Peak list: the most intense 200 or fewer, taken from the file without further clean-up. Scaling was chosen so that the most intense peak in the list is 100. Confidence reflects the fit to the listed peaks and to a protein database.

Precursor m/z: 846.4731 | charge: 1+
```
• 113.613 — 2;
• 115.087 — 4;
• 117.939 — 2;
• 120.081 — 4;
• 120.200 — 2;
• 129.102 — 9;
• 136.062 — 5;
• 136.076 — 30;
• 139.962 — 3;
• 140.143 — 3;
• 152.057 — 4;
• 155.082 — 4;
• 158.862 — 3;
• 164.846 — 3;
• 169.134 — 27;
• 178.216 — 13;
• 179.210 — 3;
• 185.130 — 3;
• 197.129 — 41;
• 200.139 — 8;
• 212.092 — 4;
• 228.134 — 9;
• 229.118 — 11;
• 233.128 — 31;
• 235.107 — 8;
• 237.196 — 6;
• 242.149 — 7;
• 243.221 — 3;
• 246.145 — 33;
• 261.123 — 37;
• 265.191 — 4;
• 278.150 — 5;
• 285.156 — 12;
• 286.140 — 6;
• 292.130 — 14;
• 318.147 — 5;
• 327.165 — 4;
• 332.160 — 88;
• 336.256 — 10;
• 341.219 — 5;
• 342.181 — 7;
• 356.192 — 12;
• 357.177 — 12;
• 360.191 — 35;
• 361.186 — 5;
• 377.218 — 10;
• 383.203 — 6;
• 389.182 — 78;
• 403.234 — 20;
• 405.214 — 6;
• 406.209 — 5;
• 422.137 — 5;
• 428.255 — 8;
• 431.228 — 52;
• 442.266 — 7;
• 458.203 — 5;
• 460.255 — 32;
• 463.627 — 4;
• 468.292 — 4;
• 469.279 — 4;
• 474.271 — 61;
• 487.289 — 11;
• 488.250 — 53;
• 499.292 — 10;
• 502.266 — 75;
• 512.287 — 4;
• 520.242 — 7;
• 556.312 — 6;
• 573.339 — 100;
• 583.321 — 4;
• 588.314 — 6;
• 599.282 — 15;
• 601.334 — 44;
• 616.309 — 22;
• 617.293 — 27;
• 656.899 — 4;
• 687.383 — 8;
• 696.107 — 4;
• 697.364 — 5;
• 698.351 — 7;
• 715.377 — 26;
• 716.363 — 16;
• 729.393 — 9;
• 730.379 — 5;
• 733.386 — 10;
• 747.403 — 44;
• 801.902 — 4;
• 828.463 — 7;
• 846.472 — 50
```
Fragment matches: 136.076 (imm. Y), 169.134 (a2), 197.129 (b2), 228.134 (y2-H2O), 242.149 (int AGI), 246.145 (y2), 285.156 (int GIN), 292.130 (int YAG), 332.160 (int PYA), 341.219 (y3-H2O), 356.192 (int AGIN), 360.191 (b3), 389.182 (int PYAG), 403.234 (a4), 405.214 (int YAGI), 431.228 (b4), 460.255 (a5), 487.289 (y5), 488.250 (b5), 502.266 (int PYAGI), 573.339 (a6), 583.321 (b6-H2O), 601.334 (b6), 616.309 (int PYAGIN), 687.383 (a7), 697.364 (b7-H2O), 698.351 (b7-NH3), 715.377 (b7), 730.379 (y7-NH3), 747.403 (y7), 828.463 (parent-H2O), 846.472 (parent)
Best candidate: VPYAGINI, probability 0.99
Chemical formula: C40H63N9O11; Calculated monoisotopic mass: 845.4647 Da; Precursor error: +1.3 ppm; Share of listed intensity explained: 67%; Bonds covered: 7 of 7; Species: Homo sapiens; Measured neutral mass: 845.466 Da; Residues the ladder does not order: none

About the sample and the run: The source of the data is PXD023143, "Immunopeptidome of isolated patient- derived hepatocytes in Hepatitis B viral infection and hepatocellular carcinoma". Source organism: Homo sapiens. Experimental condition: extract: HLA-I bound peptides (immunoprecipitation). No enzymatic digestion preceded the measurement of these peptides. Which instrument and fragmentation? Orbitrap Fusion Lumos and HCD.